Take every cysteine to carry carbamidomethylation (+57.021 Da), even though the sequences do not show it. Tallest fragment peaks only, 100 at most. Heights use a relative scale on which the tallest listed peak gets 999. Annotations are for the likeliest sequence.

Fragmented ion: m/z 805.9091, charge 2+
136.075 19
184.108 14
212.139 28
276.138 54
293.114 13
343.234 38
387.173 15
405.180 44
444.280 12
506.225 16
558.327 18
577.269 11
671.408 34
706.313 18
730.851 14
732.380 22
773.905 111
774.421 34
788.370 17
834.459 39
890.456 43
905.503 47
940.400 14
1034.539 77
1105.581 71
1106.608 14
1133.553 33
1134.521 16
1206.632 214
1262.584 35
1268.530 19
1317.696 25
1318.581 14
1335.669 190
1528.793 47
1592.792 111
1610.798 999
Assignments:
m/z 343.234: y3+ +PVK
m/z 444.280: y4+ +T
m/z 558.327: y5+ +N
m/z 671.408: y6+ +L
m/z 834.459: y7+ +Y
m/z 905.503: y8+ +A
m/z 1034.539: y9+ +E
m/z 1105.581: y10+ +A
m/z 1206.632: y11+ +T
m/z 1335.669: y12+ +E
m/z 732.380: y13++ +K
m/z 276.138: b2+ +M[Oxidation]K
m/z 405.180: b3+ +E
m/z 506.225: b4+ +T
m/z 577.269: b5+ +A
m/z 706.313: b6+ +E
m/z 940.400: b8+ +AY
m/z 212.139: b2-CH4SO+
m/z 387.173: b3-H2O+
m/z 773.905: parent-CH4SO++
m/z 1610.798: parent+
m/z 136.075: imm. Y
Peptide matches:
  M[Oxidation]KETAEAYLNTPVK [99%]
Formula: C70H115N17O24S; Calculated monoisotopic mass: 1609.8022 Da; Error: +0.9 ppm; Share of listed intensity explained: 82%; Cleavages seen: 11 of 13; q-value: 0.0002; Source protein: Heat shock 70 kDa protein cognate 5 (Hsc70-5, P29845); Taxon: Drosophila melanogaster; Measured neutral mass: 1609.804 Da; Residues whose order the peaks leave open: P12-K14

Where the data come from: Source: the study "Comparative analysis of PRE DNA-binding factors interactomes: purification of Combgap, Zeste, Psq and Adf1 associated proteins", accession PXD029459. Biological source: Drosophila melanogaster. Conditions of this sample: strain: S2 cells; material: nuclear extract; extract: immunoprecipitation eluate. Protease for the digest: trypsin. For these measurements the instrument was Orbitrap Fusion Lumos.